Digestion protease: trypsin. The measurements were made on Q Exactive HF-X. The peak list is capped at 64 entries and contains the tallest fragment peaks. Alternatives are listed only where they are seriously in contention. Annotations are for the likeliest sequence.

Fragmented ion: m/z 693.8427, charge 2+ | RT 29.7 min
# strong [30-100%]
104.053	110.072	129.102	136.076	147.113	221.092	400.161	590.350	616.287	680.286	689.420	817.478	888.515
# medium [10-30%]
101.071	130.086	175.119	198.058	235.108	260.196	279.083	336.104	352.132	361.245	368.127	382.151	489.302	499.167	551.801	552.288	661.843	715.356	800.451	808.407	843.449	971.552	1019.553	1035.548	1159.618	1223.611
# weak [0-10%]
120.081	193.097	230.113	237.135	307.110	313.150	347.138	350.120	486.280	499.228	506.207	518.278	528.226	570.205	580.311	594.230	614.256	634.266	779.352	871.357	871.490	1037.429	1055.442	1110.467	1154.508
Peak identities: 147.113 -> y1 +K, 260.196 -> y2 +L, 361.245 -> y3 +T, 489.302 -> y4 +Q, 590.350 -> y5 +T, 689.420 -> y6 +V, 817.478 -> y7 +Q, 888.515 -> y8 +A, 1035.548 -> y9 +M(+15.99), 518.278 -> y9²⁺, 1223.611 -> y11 +GM, 221.092 -> b2 +YG, 352.132 -> b3 +M, 499.167 -> b4 +M(+15.99), 570.205 -> b5 +A, 129.102 -> y1-H2O, 130.086 -> y1-NH3, 800.451 -> y7-NH3, 871.490 -> y8-NH3, 971.552 -> y9-CH4SO, 486.280 -> y9-CH4SO²⁺, 1159.618 -> y11-CH4SO, 506.207 -> b5-CH4SO, 634.266 -> b6-CH4SO, 1110.467 -> b10-NH3, 193.097 -> a2, 661.843 -> parent-CH4SO²⁺, 230.113 -> int. TQ, 279.083 -> int. MM(+15.99), 336.104 -> int. GMM(+15.99), 347.138 -> int. M(+15.99)AQ, 350.120 -> int. MM(+15.99)A, 101.071 -> imm. Q, 104.053 -> imm. M, 136.076 -> imm. Y
Leading candidate: YGMM(+15.99)AQVTQTLK
Probability correct: 70%
Next best: YGM(+15.99)MAQVTQTLK (prob. 30%)